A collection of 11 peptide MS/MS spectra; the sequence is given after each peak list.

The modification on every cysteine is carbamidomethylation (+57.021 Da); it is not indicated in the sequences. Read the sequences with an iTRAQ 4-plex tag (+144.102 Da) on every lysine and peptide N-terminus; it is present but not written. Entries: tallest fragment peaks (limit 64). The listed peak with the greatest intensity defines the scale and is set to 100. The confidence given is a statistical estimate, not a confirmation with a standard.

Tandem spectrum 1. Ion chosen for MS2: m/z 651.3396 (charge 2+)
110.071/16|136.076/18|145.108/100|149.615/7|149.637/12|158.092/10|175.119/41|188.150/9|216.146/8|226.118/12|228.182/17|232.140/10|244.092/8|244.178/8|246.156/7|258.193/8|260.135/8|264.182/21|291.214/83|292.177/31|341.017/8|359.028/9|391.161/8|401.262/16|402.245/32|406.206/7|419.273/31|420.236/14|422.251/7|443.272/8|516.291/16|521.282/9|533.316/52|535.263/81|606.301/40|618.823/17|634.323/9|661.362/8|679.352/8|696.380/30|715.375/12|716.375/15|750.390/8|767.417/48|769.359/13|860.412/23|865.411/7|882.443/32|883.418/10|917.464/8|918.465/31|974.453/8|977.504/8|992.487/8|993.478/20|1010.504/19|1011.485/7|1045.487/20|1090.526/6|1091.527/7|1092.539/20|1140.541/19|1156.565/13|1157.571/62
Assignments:
291.214 → y1
419.273 → y2
533.316 → y3
696.380 → y4
767.417 → y5
882.443 → y6
1010.504 → y7
292.177 → b1
420.236 → b2
535.263 → b3
606.301 → b4
769.359 → b5
401.262 → y2-H2O
402.245 → y2-NH3
516.291 → y3-NH3
679.352 → y4-NH3
750.390 → y5-NH3
992.487 → y7-H2O
993.478 → y7-NH3
264.182 → a1
244.092 → internal QD
136.076 → immonium Y
145.108 → whole tag
Interpretation: FQDAYNQK (99%)
Precursor mass error: -0.7 ppm | Explained intensity: 58% | Observed mass: 1300.665 Da

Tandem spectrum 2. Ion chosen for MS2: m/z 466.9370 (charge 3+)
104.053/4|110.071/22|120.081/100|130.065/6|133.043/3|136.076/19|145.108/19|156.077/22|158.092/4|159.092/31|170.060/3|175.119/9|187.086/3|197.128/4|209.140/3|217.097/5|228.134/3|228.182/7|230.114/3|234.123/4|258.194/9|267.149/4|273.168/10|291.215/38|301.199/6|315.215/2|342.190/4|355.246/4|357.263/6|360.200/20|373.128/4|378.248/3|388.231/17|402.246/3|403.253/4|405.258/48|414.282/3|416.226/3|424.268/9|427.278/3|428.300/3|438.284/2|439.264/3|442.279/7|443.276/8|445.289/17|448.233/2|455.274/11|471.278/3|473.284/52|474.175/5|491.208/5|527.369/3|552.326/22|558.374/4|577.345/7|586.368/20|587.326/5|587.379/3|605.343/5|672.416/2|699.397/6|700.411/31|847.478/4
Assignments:
291.215 → y1
405.258 → y2
552.326 → y3
699.397 → y4
273.168 → b1
360.200 → b2
473.284 → b3
586.368 → b4
700.411 → b5
847.478 → b6
388.231 → y2-NH3
342.190 → b2-H2O
455.274 → b3-H2O
445.289 → a3
558.374 → a4
672.416 → a5
228.134 → internal IN
120.081 → immonium F
145.108 → whole tag
Interpretation: QSLINFFNK (99%)
Precursor mass error: -1.4 ppm | Explained intensity: 61% | Observed mass: 1397.789 Da

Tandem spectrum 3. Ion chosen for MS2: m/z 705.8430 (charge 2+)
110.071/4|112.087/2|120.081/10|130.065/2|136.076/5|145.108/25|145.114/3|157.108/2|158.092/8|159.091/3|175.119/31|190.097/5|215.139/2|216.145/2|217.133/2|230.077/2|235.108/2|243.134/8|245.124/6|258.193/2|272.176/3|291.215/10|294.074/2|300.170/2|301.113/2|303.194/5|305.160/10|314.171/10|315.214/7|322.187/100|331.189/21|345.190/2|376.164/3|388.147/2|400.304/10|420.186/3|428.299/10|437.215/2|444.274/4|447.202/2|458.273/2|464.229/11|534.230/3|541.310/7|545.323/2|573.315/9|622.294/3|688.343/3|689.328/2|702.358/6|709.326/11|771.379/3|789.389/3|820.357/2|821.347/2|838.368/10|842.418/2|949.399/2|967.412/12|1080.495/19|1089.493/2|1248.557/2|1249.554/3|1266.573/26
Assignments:
175.119 → y1
322.187 → y2
437.215 → y3
622.294 → y5
709.326 → y6
838.368 → y7
967.412 → y8
1080.495 → y9
331.189 → b1
444.274 → b2
573.315 → b3
702.358 → b4
789.389 → b5
1089.493 → b8
157.108 → y1-H2O
158.092 → y1-NH3
305.160 → y2-NH3
420.186 → y3-NH3
534.230 → y4-NH3
820.357 → y7-H2O
821.347 → y7-NH3
949.399 → y8-H2O
771.379 → b5-H2O
842.418 → b6-H2O
303.194 → a1
545.323 → a3
215.139 → internal LE-CO
230.077 → internal ND
243.134 → internal LE
301.113 → internal AND
388.147 → internal SAND
112.087 → immonium R-NH3
120.081 → immonium F
159.091 → immonium W
145.108 → whole tag
Interpretation: WLEESANDFR (99%)
Precursor mass error: +1.2 ppm | Explained intensity: 69% | Observed mass: 1409.671 Da

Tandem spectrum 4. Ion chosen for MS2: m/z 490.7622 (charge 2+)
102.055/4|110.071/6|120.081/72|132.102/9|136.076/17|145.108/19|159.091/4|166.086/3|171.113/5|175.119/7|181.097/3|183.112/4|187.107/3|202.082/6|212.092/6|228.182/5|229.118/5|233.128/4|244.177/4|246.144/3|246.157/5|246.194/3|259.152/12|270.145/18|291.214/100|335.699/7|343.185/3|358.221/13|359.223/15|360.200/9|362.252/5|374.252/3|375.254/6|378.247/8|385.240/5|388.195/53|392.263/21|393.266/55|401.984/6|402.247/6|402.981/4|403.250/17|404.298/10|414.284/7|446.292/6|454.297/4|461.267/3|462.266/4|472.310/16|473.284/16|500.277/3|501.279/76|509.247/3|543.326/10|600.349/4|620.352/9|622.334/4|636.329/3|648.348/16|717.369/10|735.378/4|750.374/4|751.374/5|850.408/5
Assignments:
132.102 → y1
246.144 → y2
259.152 → b1
388.195 → b2
501.279 → b3
648.348 → b4
735.378 → b5
229.118 → y2-NH3
717.369 → b5-H2O
360.200 → a2
473.284 → a3
620.352 → a4
102.055 → immonium E
120.081 → immonium F
145.108 → whole tag
Interpretation: NELFSNL (98%)
Precursor mass error: +0.2 ppm | Explained intensity: 40% | Observed mass: 979.510 Da

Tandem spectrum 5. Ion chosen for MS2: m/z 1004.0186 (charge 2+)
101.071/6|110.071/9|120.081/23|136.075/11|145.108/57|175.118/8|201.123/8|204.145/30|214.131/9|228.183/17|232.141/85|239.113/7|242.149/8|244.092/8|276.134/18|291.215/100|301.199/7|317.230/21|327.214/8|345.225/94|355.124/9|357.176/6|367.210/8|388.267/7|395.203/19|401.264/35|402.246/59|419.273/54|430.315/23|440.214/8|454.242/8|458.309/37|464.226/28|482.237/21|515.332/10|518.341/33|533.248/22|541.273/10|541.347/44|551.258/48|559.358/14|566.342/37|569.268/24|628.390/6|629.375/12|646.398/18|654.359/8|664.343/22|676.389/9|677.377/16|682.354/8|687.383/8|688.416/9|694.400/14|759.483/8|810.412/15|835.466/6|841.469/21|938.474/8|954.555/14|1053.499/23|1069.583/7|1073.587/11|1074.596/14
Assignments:
291.215 → y1
419.273 → y2
566.342 → y3
694.400 → y4
841.469 → y5
954.555 → y6
1069.583 → y7
232.141 → b1
395.203 → b2
482.237 → b3
569.268 → b4
682.354 → b5
810.412 → b6
938.474 → b7
1053.499 → b8
401.264 → y2-H2O
402.246 → y2-NH3
676.389 → y4-H2O
677.377 → y4-NH3
464.226 → b3-H2O
551.258 → b4-H2O
664.343 → b5-H2O
204.145 → a1
367.210 → a2
454.242 → a3
541.273 → a4
654.359 → a5
201.123 → internal SL
242.149 → internal LQ
244.092 → internal QD
276.134 → internal FQ
357.176 → internal QDI
101.071 → immonium Q
120.081 → immonium F
136.075 → immonium Y
145.108 → whole tag
Interpretation: SYSSLQQDIFQFQK (99%)
Precursor mass error: -6.3 ppm | Explained intensity: 65% | Observed mass: 2006.023 Da

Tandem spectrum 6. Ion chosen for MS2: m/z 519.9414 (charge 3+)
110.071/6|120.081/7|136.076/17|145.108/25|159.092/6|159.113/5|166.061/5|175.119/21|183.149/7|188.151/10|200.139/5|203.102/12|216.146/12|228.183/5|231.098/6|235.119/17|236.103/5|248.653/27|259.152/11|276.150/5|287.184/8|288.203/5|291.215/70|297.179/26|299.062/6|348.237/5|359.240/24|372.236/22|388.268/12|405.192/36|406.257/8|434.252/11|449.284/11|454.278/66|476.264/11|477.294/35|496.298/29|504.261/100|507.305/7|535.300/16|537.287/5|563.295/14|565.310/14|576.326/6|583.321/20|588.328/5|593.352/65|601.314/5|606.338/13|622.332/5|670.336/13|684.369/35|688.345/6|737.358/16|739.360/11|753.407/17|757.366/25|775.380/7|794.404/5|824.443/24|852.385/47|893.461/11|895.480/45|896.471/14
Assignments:
175.119 → y1
288.203 → y2
359.240 → y3
496.298 → y4
248.653 → y4^2
593.352 → y5
297.179 → y5^2
259.152 → b1
372.236 → b2
535.300 → b3
622.332 → b4
737.358 → b5
852.385 → b6
576.326 → y5-NH3
507.305 → a3
110.071 → immonium H
136.076 → immonium Y
145.108 → whole tag
Interpretation: NLYSDDIPHALR (99%)
Precursor mass error: -2.9 ppm | Explained intensity: 33% | Observed mass: 1556.802 Da
Further peaks fit a co-eluting peptide: MEVPSSVTEYK (3+, m/z 519.94): y1 291.215, b2 405.192, y2 454.278, b3 504.261, y3 583.321, b4 601.314, y4 684.369, b5 688.345, b6 775.380

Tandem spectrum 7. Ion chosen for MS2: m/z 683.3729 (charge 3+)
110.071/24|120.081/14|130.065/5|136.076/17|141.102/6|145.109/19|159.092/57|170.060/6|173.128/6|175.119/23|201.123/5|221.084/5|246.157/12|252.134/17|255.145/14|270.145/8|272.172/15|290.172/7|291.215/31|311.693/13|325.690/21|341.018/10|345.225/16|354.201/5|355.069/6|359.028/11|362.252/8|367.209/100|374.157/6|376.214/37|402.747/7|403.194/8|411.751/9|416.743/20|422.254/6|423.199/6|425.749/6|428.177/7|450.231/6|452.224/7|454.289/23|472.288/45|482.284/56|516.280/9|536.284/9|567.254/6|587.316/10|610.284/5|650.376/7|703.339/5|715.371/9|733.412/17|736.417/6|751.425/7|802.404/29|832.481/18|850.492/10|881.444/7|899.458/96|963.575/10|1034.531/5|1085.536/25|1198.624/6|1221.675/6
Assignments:
175.119 → y1
272.172 → y2
472.288 → y4
587.316 → y5
715.371 → y6
802.404 → y7
899.458 → y8
450.231 → y8^2
1085.536 → y9
1198.624 → y10
246.157 → b1
345.225 → b2
482.284 → b3
290.172 → b4^2
650.376 → b5
325.690 → b5^2
751.425 → b6
376.214 → b6^2
850.492 → b7
425.749 → b7^2
963.575 → b8
255.145 → y2-NH3
881.444 → y8-H2O
733.412 → b6-H2O
367.209 → b6-H2O^2
832.481 → b7-H2O
416.743 → b7-H2O^2
454.289 → a3
173.128 → internal TV-CO
201.123 → internal TV
252.134 → internal PAT-H2O
270.145 → internal PAT
428.177 → internal PSQD
110.071 → immonium H
159.092 → immonium W
145.109 → whole tag
Interpretation: TVHPATVIWPSQDSLPR (99%)
Precursor mass error: -0.2 ppm | Explained intensity: 77% | Observed mass: 2047.097 Da

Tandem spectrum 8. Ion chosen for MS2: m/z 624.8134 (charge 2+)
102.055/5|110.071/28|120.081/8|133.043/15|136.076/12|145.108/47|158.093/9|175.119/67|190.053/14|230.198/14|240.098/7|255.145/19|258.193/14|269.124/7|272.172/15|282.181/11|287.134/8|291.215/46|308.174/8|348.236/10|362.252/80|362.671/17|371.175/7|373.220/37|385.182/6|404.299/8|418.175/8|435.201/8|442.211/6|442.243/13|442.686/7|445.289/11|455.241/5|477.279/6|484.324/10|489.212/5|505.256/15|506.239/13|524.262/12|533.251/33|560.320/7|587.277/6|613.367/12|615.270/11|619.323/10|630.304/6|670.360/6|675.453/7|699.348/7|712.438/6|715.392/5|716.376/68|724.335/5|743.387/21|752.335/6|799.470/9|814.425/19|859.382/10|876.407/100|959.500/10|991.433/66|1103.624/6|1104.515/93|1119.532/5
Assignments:
175.119 → y1
435.201 → y3
506.239 → y4
619.323 → y5
716.376 → y6
876.407 → y7
991.433 → y8
258.193 → b1
373.220 → b2
533.251 → b3
630.304 → b4
743.387 → b5
814.425 → b6
158.093 → y1-NH3
287.134 → y2-NH3
418.175 → y3-NH3
489.212 → y4-NH3
699.348 → y6-NH3
859.382 → y7-NH3
230.198 → a1
505.256 → a3
715.392 → a5
282.181 → internal PLA
371.175 → internal CPL
442.211 → internal CPLA
102.055 → immonium E
133.043 → immonium C(cam)
145.108 → whole tag
Interpretation: LDCPLAMER (99%)
Precursor mass error: -0.1 ppm | Explained intensity: 54% | Observed mass: 1247.612 Da

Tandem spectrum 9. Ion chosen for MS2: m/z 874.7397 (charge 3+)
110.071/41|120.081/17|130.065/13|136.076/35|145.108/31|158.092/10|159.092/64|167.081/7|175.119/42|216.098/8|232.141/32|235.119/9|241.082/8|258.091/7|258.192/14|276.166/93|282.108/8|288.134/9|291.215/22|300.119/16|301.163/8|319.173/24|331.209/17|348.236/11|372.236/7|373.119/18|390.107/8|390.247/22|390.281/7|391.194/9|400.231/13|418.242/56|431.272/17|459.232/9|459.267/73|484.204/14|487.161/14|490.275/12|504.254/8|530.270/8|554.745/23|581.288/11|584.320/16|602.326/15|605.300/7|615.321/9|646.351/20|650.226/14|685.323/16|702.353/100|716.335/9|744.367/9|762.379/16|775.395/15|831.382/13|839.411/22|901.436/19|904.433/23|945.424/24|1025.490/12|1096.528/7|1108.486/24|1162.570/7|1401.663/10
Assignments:
175.119 → y1
504.254 → y4
605.300 → y5
702.353 → y6
839.411 → y7
1025.490 → y8
1096.528 → y9
1401.663 → y12
232.141 → b1
331.209 → b2
459.267 → b3
831.382 → b6
945.424 → b7
1108.486 → b8
158.092 → y1-NH3
685.323 → y6-NH3
431.272 → a3
216.098 → internal SQ
235.119 → internal HP
258.091 → internal PC
373.119 → internal PCD
390.107 → internal CDN
487.161 → internal PCDN
650.226 → internal PCDNY
110.071 → immonium H
120.081 → immonium F
136.076 → immonium Y
159.092 → immonium W
145.108 → whole tag
Interpretation: SVQPCDNYIASFAWHPTSQNR (90%)
Precursor mass error: -8.8 ppm | Explained intensity: 55% | Observed mass: 2621.197 Da

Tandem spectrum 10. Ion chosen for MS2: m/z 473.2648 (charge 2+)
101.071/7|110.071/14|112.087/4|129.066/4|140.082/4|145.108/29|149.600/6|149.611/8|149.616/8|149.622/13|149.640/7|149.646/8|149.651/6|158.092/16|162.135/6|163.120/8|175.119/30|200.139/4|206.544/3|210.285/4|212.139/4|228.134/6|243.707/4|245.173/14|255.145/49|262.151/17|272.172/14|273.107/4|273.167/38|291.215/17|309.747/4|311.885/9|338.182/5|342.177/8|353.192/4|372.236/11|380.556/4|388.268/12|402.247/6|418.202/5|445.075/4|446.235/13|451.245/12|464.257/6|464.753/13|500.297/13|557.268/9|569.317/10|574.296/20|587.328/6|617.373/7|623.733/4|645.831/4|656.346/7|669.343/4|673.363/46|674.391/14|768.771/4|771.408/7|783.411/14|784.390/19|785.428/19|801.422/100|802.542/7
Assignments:
175.119 → y1
272.172 → y2
446.235 → y4
574.296 → y5
673.363 → y6
273.167 → b1
372.236 → b2
500.297 → b3
587.328 → b4
771.408 → b6
158.092 → y1-NH3
255.145 → y2-NH3
342.177 → y3-NH3
557.268 → y5-NH3
569.317 → b4-H2O
656.346 → b5-H2O
245.173 → a1
464.257 → p-H2O^2
464.753 → p-NH3^2
200.139 → internal VQ-CO
228.134 → internal VQ
101.071 → immonium Q
112.087 → immonium R-NH3
145.108 → whole tag
Interpretation: QVQSSPR (99%)
Precursor mass error: -1.1 ppm | Explained intensity: 48% | Observed mass: 944.515 Da

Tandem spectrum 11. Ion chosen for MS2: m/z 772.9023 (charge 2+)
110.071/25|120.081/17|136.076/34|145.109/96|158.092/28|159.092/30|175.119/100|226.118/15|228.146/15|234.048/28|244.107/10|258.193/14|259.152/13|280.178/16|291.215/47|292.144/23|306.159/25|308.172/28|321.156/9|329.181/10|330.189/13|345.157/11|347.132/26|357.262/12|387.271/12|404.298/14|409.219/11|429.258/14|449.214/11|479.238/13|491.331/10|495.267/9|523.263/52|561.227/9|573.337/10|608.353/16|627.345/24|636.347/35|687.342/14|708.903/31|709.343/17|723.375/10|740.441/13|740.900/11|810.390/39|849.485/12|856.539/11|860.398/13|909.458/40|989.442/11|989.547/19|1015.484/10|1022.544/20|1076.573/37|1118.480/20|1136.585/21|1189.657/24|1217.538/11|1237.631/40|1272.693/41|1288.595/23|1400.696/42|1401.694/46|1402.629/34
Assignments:
175.119 → y1
709.343 → y5
810.390 → y6
909.458 → y7
1022.544 → y8
1136.585 → y9
1237.631 → y10
308.172 → b1
409.219 → b2
523.263 → b3
636.347 → b4
158.092 → y1-NH3
321.156 → y2-NH3
449.214 → y3-NH3
280.178 → a1
495.267 → a3
608.353 → a4
329.181 → internal TNL
345.157 → internal TGW
136.076 → immonium Y
159.092 → immonium W
145.109 → whole tag
Interpretation: YTNLVTGWQYR (99%)
Precursor mass error: -0.3 ppm | Explained intensity: 45% | Observed mass: 1543.790 Da

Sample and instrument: Taxon: Mus musculus. Digestion: trypsin. Recorded on Q Exactive.